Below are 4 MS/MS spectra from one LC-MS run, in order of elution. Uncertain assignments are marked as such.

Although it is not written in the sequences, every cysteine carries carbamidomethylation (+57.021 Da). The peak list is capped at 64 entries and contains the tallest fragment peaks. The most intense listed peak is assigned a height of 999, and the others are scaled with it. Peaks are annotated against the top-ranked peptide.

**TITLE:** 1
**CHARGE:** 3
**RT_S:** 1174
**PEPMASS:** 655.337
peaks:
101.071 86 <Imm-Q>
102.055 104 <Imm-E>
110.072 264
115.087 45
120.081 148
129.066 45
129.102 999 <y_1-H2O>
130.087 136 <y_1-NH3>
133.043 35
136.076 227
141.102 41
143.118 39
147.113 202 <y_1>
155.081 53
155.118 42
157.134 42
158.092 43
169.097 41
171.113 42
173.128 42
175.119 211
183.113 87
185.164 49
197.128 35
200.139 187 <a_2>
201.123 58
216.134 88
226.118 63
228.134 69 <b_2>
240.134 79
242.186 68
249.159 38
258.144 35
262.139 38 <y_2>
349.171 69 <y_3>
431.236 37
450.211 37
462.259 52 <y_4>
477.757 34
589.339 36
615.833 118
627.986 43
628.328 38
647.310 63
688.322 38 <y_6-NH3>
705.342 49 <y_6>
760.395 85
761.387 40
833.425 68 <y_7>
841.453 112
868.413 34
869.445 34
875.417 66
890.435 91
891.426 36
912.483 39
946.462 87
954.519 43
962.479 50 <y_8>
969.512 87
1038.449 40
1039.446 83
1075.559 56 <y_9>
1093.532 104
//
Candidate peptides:
* NLKESM(+15.99)AVLEKQDISDK - 99%

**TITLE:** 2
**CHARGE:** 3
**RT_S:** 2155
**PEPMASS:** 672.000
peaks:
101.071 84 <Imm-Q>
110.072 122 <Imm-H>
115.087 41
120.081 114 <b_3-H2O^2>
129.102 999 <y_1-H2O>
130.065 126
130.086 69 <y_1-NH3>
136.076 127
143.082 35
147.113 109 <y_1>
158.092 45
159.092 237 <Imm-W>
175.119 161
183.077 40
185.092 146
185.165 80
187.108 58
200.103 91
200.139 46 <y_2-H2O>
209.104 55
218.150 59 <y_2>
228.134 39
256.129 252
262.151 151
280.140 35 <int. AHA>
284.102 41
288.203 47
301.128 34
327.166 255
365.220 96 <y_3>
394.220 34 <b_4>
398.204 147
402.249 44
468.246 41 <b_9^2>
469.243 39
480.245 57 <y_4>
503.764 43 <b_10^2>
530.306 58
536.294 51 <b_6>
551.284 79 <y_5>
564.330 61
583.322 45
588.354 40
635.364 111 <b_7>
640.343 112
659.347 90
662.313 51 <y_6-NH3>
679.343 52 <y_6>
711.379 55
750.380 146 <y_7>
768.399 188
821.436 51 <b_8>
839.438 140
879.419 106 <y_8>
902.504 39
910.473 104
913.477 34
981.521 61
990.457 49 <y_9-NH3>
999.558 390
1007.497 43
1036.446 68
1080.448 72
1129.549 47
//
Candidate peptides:
* GKAHAAVWNAQEAQADFAK as its M+1 isotope - 80%
* GKAHAAVWNAQ(+0.98)EAQADFAK - 10%

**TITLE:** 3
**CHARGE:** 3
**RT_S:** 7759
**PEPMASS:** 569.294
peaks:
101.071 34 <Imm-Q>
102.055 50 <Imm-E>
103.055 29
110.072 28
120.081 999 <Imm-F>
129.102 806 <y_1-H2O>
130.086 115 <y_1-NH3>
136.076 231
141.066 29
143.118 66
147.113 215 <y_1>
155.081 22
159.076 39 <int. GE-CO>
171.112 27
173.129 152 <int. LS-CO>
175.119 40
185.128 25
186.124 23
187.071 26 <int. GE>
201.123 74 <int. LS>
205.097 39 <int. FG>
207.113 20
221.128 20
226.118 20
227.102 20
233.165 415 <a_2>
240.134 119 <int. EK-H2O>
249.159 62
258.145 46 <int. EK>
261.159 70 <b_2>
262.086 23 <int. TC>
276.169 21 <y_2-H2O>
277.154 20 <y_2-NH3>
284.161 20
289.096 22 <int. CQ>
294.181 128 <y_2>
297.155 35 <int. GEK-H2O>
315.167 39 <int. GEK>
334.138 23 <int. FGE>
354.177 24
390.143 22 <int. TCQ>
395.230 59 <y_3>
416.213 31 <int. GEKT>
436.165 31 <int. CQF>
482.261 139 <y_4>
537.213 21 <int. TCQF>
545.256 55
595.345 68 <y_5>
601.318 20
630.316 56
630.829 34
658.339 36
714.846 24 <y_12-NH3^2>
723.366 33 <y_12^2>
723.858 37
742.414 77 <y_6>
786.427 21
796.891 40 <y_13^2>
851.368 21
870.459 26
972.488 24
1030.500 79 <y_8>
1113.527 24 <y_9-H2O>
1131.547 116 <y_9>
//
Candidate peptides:
* LFGEKTCQFLSTFK - 99%

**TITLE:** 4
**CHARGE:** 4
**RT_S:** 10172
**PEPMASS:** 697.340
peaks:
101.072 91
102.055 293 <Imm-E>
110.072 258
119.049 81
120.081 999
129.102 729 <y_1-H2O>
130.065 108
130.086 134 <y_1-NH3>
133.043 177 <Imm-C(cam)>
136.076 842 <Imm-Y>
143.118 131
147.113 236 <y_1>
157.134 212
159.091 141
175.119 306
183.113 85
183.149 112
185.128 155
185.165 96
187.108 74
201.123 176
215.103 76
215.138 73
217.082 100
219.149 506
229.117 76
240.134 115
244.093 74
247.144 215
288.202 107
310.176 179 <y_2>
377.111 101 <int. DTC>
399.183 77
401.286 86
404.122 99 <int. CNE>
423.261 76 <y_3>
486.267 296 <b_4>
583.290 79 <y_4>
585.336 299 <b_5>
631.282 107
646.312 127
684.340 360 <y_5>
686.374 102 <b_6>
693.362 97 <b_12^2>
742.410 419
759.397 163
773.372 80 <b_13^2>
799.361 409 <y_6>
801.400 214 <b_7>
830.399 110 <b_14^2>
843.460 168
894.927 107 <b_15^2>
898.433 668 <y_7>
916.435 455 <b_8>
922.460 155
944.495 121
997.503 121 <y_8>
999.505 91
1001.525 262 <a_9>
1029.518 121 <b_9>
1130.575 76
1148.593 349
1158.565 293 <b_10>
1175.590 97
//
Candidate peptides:
* SRLEVTDDLEKVCNEVVDTCLYK as its M+1 isotope - 90%

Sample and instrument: This sample is of Homo sapiens origin. PBMCs cultured untreated; cytoplasmic protein fraction isolated, digested and analysed by LC-MS/MS on a Q Exactive high-resolution mass spectrometer. Experimental condition: material: peripheral blood mononuclear cells; treatment: untreated control; extract: cytoplasmic proteins; method: LC-MS/MS, Q Exactive. The proteins underwent trypsin digestion. The peptide ions were fragmented by HCD.